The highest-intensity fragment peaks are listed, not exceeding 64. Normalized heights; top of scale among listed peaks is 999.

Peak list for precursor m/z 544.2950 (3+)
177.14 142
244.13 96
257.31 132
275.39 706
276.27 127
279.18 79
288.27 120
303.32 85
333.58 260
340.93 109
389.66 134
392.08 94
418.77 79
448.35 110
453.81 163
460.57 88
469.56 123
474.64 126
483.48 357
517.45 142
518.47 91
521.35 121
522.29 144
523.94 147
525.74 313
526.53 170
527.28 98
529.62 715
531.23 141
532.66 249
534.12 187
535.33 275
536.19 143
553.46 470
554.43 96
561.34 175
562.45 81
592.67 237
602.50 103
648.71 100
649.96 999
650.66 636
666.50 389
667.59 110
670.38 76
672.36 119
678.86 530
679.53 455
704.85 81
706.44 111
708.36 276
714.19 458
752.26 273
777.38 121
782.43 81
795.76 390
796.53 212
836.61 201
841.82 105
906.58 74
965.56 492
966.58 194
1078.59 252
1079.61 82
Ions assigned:
mz,ion
649.96,y10++
275.39,y2
678.86,b10++
965.56,b7
553.46,y4
714.19,y11++
795.76,y6
666.50,y5
483.48,b7++
708.36,b5
1078.59,b8
592.67,y9++
836.61,b6
966.58,b7 M+1
561.34,b4
177.14,a1
257.31,y2-H2O
667.59,y5 M+1
448.35,b3
554.43,y4 M+1
1079.61,b8 M+1
562.45,b4 M+1
418.77,b6++
906.58,y7-NH3
Possible identities:
1. [Carbamidomethyl]-FKDIFQEIYDKK: 85%
Modified residues: carbamidomethylation on the N-terminus
Formula: C77H115N17O22
Organism: Mus musculus
Measured neutral mass: 1629.863 Da
Residues the ladder does not order: Y9-D10

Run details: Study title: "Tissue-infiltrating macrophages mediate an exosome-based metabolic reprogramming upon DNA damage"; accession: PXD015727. Species of origin: Mus musculus. Experimental condition: run type: fraction series; material: bone marrow-derived macrophage conditioned medium; medium: serum-free medium; time: 24 hours culture; extract: SDS-PAGE gel slices, in-gel trypsin digest. Protease used: trypsin. Instrument: LTQ Orbitrap. Fragment tolerance: 0.5 m/z.